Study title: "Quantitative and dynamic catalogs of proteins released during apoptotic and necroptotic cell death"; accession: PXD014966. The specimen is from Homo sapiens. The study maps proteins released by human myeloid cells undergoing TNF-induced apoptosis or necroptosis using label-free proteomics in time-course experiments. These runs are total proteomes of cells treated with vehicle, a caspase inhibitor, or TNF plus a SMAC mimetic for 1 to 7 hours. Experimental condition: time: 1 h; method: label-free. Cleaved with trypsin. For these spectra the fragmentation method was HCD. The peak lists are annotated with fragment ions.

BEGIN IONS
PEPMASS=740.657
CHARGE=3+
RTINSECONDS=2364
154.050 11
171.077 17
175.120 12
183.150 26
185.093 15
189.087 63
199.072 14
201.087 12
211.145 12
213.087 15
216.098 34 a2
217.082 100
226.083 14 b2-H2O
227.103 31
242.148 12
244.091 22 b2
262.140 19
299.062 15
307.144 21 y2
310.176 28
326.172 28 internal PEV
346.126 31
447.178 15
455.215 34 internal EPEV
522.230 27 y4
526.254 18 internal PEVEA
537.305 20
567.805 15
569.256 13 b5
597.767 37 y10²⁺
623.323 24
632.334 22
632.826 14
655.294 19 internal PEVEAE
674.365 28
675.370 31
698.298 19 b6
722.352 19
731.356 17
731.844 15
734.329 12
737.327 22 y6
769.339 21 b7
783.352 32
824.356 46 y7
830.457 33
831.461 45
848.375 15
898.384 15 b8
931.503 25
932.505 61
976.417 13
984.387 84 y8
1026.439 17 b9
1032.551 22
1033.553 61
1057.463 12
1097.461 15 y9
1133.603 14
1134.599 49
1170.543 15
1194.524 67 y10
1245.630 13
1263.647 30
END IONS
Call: NEPEVEAEQPLC[Carbamidomethyl]SSQSQC[Carbamidomethyl]K, probability 0.99
Elemental formula: C88H142N26O37S2 | Calculated monoisotopic mass: 2218.9471 Da | Explained intensity: 34% | Backbone bonds with an ion: 12 of 18 | Residues the ladder does not order: N1-E2, P3-V5, S14-Q15, S16-Q17, C18-K19